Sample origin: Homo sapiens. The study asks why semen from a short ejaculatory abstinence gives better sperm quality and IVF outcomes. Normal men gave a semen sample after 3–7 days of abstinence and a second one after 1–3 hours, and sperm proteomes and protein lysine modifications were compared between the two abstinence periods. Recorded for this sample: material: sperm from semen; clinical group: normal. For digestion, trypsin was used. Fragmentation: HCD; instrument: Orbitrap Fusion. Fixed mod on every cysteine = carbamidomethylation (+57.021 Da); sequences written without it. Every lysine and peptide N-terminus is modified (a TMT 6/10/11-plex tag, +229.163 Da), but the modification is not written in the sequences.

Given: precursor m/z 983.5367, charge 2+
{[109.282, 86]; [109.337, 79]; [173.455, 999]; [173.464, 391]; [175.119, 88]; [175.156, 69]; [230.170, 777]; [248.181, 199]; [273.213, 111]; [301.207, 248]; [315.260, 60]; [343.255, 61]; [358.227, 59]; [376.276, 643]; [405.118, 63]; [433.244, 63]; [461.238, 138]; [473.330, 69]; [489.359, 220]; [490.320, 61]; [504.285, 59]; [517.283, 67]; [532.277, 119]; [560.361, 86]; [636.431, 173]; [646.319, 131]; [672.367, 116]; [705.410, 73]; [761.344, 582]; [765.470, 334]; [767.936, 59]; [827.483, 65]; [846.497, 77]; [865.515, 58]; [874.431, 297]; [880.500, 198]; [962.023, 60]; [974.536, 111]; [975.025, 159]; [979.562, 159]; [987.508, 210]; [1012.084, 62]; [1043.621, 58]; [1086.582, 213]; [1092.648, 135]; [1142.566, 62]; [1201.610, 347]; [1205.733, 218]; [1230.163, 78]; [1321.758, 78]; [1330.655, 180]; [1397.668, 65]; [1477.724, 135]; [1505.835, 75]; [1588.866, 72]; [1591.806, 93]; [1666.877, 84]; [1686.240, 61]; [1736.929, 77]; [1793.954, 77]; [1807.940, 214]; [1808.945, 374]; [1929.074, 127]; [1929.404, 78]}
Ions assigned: y1 +K = 376.276, y2 +L = 489.359, y3 +F = 636.431, y4 +E = 765.470, y5 +D = 880.500, y6 +V = 979.562, y7 +L = 1092.648, y8 +L = 1205.733, y11 +AND = 1505.835, b1 +A = 301.207, b2 +C = 461.238, b3 +A = 532.277, b4 +N = 646.319, b5 +D = 761.344, b6 +L = 874.431, b7 +L = 987.508, b8 +V = 1086.582, b9 +D = 1201.610, b10 +E = 1330.655, b11 +F = 1477.724, a1 = 273.213, a2 = 433.244, a3 = 504.285, precursor-18(2+) = 974.536, precursor-17(2+) = 975.025, intact tag = 230.170
Proposed peptide: ACANDLLVDEFLK - 99%
Mods: only the fixed ones; Formula: C82[13C]8H146N18[15N]2O26S; Monoisotopic mass: 1965.0647 Da; Error: -3.0 ppm; Share of listed intensity explained: 57%; Cleavages seen: 12 of 12; Protein's organism: Homo sapiens; Observed mass: 1965.059 Da; Residues the ladder does not order: none